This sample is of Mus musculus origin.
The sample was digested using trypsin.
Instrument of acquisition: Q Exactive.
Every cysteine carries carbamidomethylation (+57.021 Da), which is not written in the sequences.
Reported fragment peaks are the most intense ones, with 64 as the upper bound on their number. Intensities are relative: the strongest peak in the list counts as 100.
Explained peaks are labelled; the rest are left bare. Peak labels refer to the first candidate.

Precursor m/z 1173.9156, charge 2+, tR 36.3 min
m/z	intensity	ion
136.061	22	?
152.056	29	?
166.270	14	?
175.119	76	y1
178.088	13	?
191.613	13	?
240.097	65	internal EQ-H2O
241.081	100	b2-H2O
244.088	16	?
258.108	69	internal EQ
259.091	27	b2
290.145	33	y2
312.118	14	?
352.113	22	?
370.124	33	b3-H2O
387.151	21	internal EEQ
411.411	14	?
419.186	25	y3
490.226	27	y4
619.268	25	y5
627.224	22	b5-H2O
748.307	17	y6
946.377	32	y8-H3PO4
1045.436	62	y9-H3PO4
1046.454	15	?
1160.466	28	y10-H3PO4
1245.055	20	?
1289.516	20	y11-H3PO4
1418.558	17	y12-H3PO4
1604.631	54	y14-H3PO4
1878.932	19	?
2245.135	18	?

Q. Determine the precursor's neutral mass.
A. By the relation M = (m/z − 1.00728) × 2, M is 2345.817 Da.

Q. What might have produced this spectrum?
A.
* EEEQEADEEDVS[Phospho]EEEAEDR (prob. 0.99)